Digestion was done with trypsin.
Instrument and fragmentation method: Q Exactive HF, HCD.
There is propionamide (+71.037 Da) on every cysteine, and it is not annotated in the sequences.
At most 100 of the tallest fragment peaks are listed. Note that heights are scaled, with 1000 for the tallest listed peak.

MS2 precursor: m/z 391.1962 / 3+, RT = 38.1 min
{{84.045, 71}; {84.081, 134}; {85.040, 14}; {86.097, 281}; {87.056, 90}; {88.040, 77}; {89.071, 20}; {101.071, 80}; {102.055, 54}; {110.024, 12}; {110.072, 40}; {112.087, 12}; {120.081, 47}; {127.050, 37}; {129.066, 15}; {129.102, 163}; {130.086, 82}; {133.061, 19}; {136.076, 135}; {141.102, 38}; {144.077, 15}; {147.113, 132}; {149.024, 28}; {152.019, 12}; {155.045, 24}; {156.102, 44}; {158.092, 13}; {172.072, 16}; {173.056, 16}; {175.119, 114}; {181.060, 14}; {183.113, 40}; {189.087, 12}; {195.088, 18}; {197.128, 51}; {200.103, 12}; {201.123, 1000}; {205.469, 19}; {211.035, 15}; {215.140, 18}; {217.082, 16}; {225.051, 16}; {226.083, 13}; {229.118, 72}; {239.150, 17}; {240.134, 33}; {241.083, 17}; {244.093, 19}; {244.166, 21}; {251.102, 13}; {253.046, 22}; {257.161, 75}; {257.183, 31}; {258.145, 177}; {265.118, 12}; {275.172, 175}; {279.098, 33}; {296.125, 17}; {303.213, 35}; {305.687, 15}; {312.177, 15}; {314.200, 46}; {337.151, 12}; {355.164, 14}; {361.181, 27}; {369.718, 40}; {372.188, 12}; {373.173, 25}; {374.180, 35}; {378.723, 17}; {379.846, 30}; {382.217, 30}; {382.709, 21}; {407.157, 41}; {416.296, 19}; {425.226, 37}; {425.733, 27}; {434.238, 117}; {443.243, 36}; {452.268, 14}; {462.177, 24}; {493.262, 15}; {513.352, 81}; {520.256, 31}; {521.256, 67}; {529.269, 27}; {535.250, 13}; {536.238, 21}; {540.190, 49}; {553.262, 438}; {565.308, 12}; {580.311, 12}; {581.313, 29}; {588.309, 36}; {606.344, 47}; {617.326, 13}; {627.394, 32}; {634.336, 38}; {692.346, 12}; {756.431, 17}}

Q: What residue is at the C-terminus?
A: Arginine, symbol R.

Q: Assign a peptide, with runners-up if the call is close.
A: NGDEENPLKR - 0.99

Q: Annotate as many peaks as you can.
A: immonium E-H2O 84.045, immonium K-NH3 84.081, immonium L/I 86.097, a1 87.056, immonium D 88.040, immonium E 102.055, immonium R-NH3 112.087, a2 144.077, b2-NH3 155.045, y1-NH3 158.092, b2 172.072, y1 175.119, y4++ 257.183, y2 303.213, y5-NH3++ 305.687, y5++ 314.200, y6-H2O++ 369.718, y6++ 378.723, y3 416.296, y7-H2O++ 434.238, y7++ 443.243, y4 513.352, y9-H2O++ 520.256, y9++ 529.269, y5 627.394, y6 756.431

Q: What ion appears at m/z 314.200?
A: The ion y5++ gives the peak at m/z 314.200; it corresponds to the last 5 residues (NPLKR), charge 2+.

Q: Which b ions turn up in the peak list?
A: b2.

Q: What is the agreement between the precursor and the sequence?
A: By calculation the m/z is 391.1949, which means an error of +3.3 ppm.

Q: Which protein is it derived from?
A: RNA-binding protein 5 (RBM5, P52756), residues 605 to 614.